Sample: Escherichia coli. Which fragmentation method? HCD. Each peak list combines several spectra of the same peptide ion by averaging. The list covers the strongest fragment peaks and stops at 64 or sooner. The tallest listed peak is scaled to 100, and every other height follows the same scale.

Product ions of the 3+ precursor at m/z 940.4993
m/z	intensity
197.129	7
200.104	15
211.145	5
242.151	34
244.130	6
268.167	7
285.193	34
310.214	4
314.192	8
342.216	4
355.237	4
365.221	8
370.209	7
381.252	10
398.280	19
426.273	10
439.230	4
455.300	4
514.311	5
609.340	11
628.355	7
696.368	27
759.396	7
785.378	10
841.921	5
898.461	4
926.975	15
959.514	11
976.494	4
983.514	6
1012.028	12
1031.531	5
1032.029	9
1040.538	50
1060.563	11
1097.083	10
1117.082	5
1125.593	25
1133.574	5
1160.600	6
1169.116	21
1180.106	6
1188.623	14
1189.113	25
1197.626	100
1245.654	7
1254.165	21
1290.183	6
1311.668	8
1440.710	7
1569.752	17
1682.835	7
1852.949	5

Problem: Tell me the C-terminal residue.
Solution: Lysine, i.e. K.

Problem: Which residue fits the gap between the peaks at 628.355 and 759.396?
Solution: The gap is 131.041, which matches methionine (M), residue mass 131.040.

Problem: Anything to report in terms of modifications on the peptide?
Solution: No, nothing to report.

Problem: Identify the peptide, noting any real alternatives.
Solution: IGAAIGSGIGGLGLIEENHTSLMNGGPRK (0.99)

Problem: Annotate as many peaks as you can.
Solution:
y5: 514.311
y6: 628.355
y7: 759.396
y9: 959.514
y10: 1060.563
y11: 1197.626
y12: 1311.668
y13: 1440.710
y14: 1569.752
y14++: 785.378
y15: 1682.835
y15++: 841.921
y16++: 898.461
y17: 1852.949
y17++: 926.975
y18++: 983.514
y19++: 1012.028
y20++: 1040.538
y21++: 1097.083
y22++: 1125.593
y23++: 1169.116
y25++: 1254.165
b3: 242.151
b5: 426.273
y20-H2O++: 1031.531
y20-NH3++: 1032.029
y22-NH3++: 1117.082
y23-NH3++: 1160.600
y24-H2O++: 1188.623
y24-NH3++: 1189.113
y25-NH3++: 1245.654
b8-H2O: 609.340
a5: 398.280
internal GAA: 200.104
internal HTSL: 439.230

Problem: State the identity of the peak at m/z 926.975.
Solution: Ion: y17++. m/z: 926.975. Corresponds to the last 17 residues (GLIEENHTSLMNGGPRK), charge 2+.

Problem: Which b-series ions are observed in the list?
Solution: b3 and b5.